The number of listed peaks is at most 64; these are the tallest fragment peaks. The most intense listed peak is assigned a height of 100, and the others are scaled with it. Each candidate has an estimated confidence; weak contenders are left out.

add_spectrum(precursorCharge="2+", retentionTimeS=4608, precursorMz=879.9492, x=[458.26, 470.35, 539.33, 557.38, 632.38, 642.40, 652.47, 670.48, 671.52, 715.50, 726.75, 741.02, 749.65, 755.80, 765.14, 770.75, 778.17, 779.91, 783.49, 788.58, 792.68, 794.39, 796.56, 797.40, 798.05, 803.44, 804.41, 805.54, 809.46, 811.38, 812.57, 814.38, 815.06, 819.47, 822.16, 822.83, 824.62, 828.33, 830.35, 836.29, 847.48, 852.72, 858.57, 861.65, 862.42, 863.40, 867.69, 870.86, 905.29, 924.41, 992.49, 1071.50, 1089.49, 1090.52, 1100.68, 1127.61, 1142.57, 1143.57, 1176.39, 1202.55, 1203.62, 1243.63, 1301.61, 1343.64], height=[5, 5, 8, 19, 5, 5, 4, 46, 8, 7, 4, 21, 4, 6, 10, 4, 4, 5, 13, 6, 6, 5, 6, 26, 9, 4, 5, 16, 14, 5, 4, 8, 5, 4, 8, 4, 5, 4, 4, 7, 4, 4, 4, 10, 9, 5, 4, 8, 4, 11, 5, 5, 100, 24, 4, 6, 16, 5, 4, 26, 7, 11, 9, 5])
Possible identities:
  SIEKVIPSTGDSEHLF - secure, 99%
PTMs: none | Calculated monoisotopic mass: 1757.8836 Da | Precursor error: +0.2 ppm | Backbone bonds with an ion: 11 of 15 | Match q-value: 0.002 | Protein: Cadherin-related family member 2 (CDHR2, Q9BYE9) | Residues: 162-177
Fragment assignments:
y5	632.38
y7	804.41
y9	992.49
y10	1089.49
y11	1202.55
y12	1301.61
y13++	715.50
y14++	779.91
b4	458.26
b5	557.38
b6	670.48
b11	1127.61
b13	1343.64
b14++	741.02
b15++	797.40
y10-H2O	1071.50
b5-H2O	539.33
b6-H2O	652.47
a6	642.40
b6 13C	671.52
y10 13C	1090.52
y11 13C	1203.62

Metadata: Origin (species): Homo sapiens. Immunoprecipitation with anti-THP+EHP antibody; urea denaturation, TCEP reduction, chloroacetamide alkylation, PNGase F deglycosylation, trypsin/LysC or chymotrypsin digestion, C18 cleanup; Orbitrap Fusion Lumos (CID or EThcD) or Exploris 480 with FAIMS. Experimental condition: method: Orbitrap Fusion Lumos, chymotrypsin digest, CID. Digestion was done with chymotrypsin. Spectra were acquired by CID fragmentation. MS2 resolution: low (0.5 m/z tolerance).